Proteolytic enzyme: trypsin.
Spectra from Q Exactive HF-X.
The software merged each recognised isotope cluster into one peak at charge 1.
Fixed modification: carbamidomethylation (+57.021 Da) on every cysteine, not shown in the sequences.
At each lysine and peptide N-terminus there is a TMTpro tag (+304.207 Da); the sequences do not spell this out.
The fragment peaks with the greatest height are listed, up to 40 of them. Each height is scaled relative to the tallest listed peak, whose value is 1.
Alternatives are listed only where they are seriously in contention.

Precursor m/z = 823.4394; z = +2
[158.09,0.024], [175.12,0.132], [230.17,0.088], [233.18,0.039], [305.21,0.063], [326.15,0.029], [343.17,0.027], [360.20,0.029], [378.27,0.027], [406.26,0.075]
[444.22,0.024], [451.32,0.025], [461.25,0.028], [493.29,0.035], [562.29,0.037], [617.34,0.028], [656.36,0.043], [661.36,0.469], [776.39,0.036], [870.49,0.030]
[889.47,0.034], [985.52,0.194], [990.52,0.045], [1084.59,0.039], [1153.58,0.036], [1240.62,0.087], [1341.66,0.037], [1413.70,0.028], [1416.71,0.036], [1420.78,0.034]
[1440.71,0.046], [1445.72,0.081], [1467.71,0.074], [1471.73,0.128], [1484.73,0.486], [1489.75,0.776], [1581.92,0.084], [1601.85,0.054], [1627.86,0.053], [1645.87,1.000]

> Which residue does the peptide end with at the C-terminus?
Arginine (R).

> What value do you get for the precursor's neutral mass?
From (m/z − 1.00728) × 2 we get 1644.864 Da.

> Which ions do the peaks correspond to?
parent 1645.87
y6 661.36
b6 985.52
y1 175.12
y11 1240.62
b1 406.26
whole tag 305.21
y9 990.52
b3 656.36
b7 1084.59
y5 562.29
y7 776.39
y10 1153.58
b2 493.29
y8 889.47
b5 870.49
y3 360.20
y4 461.25
a1 378.27
y3-NH3 343.17
y4-NH3 444.22
y1-NH3 158.09

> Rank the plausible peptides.
- TSYTLDVTTGQR	firm

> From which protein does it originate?
Heterogeneous nuclear ribonucleoprotein R (HNRNPR, A0A9F2WFY3), residues 134 to 145.

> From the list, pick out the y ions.
y1, y3, y4, y5, y6, y7, y8, y9, y10 and y11.

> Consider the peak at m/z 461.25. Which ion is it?
m/z: 461.25 | Ion: y4 | Description: the last 4 residues (TGQR), charge 1+